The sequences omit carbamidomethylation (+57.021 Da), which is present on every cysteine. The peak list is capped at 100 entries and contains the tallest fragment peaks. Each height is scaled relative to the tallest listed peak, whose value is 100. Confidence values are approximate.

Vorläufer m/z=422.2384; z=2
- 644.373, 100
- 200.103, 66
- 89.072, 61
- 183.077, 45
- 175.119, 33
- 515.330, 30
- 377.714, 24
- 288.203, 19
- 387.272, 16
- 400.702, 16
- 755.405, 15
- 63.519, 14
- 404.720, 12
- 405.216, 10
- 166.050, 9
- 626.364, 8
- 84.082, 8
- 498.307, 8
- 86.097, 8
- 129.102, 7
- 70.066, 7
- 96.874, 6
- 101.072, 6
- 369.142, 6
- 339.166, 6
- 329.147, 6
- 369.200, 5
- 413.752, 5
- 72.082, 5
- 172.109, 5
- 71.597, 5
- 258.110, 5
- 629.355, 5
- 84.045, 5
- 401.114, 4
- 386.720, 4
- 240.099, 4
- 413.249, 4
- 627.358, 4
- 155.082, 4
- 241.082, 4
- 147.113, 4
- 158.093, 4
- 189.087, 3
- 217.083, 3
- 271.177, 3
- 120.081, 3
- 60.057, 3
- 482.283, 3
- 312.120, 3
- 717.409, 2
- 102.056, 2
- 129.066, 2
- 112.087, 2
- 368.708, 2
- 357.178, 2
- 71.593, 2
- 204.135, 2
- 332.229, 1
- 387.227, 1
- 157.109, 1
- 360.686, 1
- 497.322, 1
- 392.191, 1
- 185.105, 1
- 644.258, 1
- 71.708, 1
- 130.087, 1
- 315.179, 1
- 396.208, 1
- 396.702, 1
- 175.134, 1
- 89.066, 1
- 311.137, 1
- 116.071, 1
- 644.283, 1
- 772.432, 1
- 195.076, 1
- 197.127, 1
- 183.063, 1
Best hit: AQEQVLR
Conf.: secure, 99%
Molecular formula: C35H62N12O12; Calculated monoisotopic mass: 842.4610 Da; Precursor neutral mass: 842.462 Da; Residues whose order the peaks leave open: none
Assigned peaks: y1 = 175.119; y2 = 288.203; y3 = 387.272; y4 = 515.330; y5 = 644.373; y6 = 772.432; y6 2+ = 386.720; b2 = 200.103; b3 = 329.147; y1-H2O = 157.109; y1-NH3 = 158.093; y2-NH3 = 271.177; y4-H2O = 497.322; y4-NH3 = 498.307; y5-H2O = 626.364; y6-NH3 = 755.405; y6-H2O 2+ = 377.714; b2-NH3 = 183.077; b3-H2O = 311.137; b3-NH3 = 312.120; a2 = 172.109; internal QE-H2O = 240.099; internal QE = 258.110; internal EQV-H2O = 339.166; internal EQV = 357.178; Imm-V = 72.082; Imm-E-H2O = 84.045; Imm-L/I = 86.097; Imm-Q = 101.072; Imm-E = 102.056; Imm-R-NH3 = 112.087

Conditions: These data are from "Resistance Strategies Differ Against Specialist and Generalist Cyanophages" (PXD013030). Proteins were subjected to digestion with trypsin. Data were collected with HCD fragmentation on Q Exactive.